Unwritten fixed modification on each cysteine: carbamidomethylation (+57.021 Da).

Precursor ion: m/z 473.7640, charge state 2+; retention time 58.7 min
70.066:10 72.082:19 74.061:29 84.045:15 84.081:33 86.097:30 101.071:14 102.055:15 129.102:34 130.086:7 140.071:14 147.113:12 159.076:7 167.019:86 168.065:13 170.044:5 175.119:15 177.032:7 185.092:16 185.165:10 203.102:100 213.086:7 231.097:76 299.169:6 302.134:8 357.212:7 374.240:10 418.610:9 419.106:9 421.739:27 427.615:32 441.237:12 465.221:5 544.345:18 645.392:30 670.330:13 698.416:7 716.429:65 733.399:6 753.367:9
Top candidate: TEATGIQVK
P(correct): 99%
Modified residues: none
Chemical formula: C40H71N11O15
Calculated mass: 945.5131 Da
Explained intensity: 65%
Observed mass: 945.513 Da
Peptide ends: one end was not made by the enzyme
Residues whose order the peaks leave open: T1-E2, G5-I6, Q7-V8
Peak assignments:
147.113  y1+ +K
374.240  y3+ +QV
544.345  y5+ +GI
645.392  y6+ +T
716.429  y7+ +A
231.097  b2+ +TE
302.134  b3+ +A
129.102  y1-H2O+
130.086  y1-NH3+
357.212  y3-NH3+
698.416  y7-H2O+
213.086  b2-H2O+
74.061  a1+
203.102  a2+
159.076  internal TG
299.169  internal GIQ
72.082  immonium V
84.045  immonium E-H2O
84.081  immonium K-NH3
86.097  immonium L/I
101.071  immonium Q
102.055  immonium E

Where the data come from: Experimental condition: organism: Synechococcus; treatment: cyanophage infection. The sample was digested using trypsin. The mass spectrometer used was Q Exactive, with HCD as the fragmentation method.